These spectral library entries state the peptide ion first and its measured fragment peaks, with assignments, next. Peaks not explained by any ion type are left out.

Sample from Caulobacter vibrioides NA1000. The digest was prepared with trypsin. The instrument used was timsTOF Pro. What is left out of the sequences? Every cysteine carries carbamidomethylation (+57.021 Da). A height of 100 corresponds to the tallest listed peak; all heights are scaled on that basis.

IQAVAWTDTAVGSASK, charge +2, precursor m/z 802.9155
242.1486	13	b2+
313.1888	26	b3+
370.2063	9	int. QAVA
392.2064	2	y4+
412.2539	38	b4+
449.2320	21	y5+
483.2898	17	b5+
548.3035	6	y6+
553.2639	3	y11-NH3++
619.3438	4	y7+
652.3511	5	b6-NH3+
669.3674	20	b6+
720.3856	16	y8+
737.3627	5	y15-H2O++
770.4072	3	b7+
835.4120	12	y9+
936.4591	51	y10+
1057.5327	3	b10+
1122.5414	53	y11+
1156.6050	4	b11+
1175.5675	2	y12-H2O+
1193.5776	39	y12+
1292.6475	12	y13+
1363.6903	9	y14+
1491.7360	22	y15+
1604.8284	100	precursor+
Estimated probability: 99%